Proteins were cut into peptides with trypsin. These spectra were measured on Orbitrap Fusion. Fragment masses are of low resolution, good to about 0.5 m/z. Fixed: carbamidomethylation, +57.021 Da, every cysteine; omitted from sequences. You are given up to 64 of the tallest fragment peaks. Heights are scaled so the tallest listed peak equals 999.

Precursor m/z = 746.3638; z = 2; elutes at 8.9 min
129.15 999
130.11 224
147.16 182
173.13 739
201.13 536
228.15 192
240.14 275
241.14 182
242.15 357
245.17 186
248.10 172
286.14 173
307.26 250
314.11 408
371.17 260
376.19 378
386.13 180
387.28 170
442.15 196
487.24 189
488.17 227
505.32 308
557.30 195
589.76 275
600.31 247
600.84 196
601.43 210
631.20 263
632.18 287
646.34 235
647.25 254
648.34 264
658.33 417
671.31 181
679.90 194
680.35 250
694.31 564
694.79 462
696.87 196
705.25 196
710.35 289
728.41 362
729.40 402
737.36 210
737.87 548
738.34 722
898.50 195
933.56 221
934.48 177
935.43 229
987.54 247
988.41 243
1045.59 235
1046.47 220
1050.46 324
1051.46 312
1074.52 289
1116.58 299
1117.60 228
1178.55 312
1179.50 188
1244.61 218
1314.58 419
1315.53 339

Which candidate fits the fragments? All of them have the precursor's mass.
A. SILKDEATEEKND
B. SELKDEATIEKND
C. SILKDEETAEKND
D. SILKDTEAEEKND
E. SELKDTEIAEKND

Candidate D. Ion types: b and y; matched: 16 for A, 8 for B, 16 for C, 18 for D and 7 for E.

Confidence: 99%
Explained peaks: 173.13 (a2) | 201.13 (b2) | 248.10 (y2) | 286.14 (a3) | 314.11 (b3) | 376.19 (y3) | 487.24 (y4-H2O) | 488.17 (y4-NH3) | 505.32 (y4) | 557.30 (b5) | 589.76 (y10^2+) | 646.34 (y11^2+) | 658.33 (b6) | 679.90 (b12^2+) | 705.25 (y6) | 737.36 (parent-H2O^2+) | 738.34 (parent-NH3^2+) | 935.43 (y8) | 987.54 (b9) | 1050.46 (y9) | 1116.58 (b10) | 1117.60 (b10 M+1) | 1178.55 (y10) | 1179.50 (y10 M+1) | 1244.61 (b11)